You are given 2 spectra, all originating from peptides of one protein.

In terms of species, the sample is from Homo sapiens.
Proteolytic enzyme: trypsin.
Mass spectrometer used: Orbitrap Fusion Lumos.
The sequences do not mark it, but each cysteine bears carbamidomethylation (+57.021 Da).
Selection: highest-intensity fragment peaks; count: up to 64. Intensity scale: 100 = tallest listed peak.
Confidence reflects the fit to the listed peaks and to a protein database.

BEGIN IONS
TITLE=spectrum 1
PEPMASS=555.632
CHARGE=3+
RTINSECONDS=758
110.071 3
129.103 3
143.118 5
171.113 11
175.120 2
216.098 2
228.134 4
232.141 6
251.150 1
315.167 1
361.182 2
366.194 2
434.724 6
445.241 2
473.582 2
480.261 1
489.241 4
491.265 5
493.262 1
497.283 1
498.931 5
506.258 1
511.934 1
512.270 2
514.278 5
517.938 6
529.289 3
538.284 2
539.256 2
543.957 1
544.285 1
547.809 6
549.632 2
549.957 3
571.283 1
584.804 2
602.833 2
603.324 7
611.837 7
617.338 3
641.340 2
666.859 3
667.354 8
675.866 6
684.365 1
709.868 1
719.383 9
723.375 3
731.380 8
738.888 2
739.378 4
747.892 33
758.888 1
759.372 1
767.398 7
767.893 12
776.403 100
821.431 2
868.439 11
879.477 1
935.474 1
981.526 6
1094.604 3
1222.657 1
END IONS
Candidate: LGGSQQLLHNKQEGR
Confidence: 0.99
Interpreted peaks: 175.120 (y(1) +R), 232.141 (y(2) +G), 361.182 (y(3) +E), 489.241 (y(4) +Q), 617.338 (y(5) +K), 731.380 (y(6) +N), 366.194 (y(6)++), 868.439 (y(7) +H), 434.724 (y(7)++), 981.526 (y(8) +L), 491.265 (y(8)++), 1094.604 (y(9) +L), 547.809 (y(9)++), 1222.657 (y(10) +Q), 611.837 (y(10)++), 675.866 (y(11)++ +Q), 719.383 (y(12)++ +S), 747.892 (y(13)++ +G), 498.931 (y(13)+++), 776.403 (y(14)++ +G), 517.938 (y(14)+++), 171.113 (b(2) +LG), 228.134 (b(3) +G), 315.167 (b(4) +S), 571.283 (b(6) +QQ), 684.365 (b(7) +L), 602.833 (y(10)-H2O++), 603.324 (y(10)-NH3++), 666.859 (y(11)-H2O++), 738.888 (y(13)-H2O++), 739.378 (y(13)-NH3++), 767.398 (y(14)-H2O++), 767.893 (y(14)-NH3++), 143.118 (a(2)), 549.632 (precursor-H2O+++), 549.957 (precursor-NH3+++), 216.098 (SQ internal), 251.150 (LH internal), 110.071 (imm. H)

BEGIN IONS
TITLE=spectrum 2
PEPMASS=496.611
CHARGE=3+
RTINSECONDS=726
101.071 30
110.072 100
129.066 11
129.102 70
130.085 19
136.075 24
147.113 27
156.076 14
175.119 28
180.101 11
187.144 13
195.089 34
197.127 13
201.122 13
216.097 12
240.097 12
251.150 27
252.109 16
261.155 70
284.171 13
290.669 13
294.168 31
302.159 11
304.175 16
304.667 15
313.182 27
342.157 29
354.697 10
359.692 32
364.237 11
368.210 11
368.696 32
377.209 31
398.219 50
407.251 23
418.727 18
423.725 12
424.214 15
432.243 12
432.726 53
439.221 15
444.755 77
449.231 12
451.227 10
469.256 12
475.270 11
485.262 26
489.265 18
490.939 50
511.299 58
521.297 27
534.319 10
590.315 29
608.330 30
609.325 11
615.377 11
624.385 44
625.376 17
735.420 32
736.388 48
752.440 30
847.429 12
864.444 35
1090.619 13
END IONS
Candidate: RHLGGSQQLLHNK
Confidence: 0.99
Interpreted peaks: 147.113 (y(1) +K), 261.155 (y(2) +N), 398.219 (y(3) +H), 511.299 (y(4) +L), 624.385 (y(5) +L), 752.440 (y(6) +Q), 294.168 (b(2) +RH), 407.251 (b(3) +L), 521.297 (b(5) +GG), 608.330 (b(6) +S), 304.667 (b(6)++), 736.388 (b(7) +Q), 368.696 (b(7)++), 864.444 (b(8) +Q), 432.726 (b(8)++), 489.265 (b(9)++ +L), 1090.619 (b(10) +L), 129.102 (y(1)-H2O), 130.085 (y(1)-NH3), 735.420 (y(6)-NH3), 368.210 (y(6)-NH3++), 432.243 (y(7)-NH3++), 475.270 (y(8)-H2O++), 590.315 (b(6)-H2O), 359.692 (b(7)-H2O++), 847.429 (b(8)-NH3), 423.725 (b(8)-H2O++), 424.214 (b(8)-NH3++), 490.939 (precursor-NH3+++), 216.097 (SQ internal), 251.150 (HL internal), 252.109 (HN internal), 364.237 (LLH internal), 101.071 (imm. Q), 110.072 (imm. H)

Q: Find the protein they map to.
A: Semenogelin-1 (SEMG1, P04279).

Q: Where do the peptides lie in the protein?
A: RHLGGSQQLLHNK (98-110), LGGSQQLLHNKQEGR (100-114).

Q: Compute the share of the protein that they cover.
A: 4%, that is 17 of 462 residues.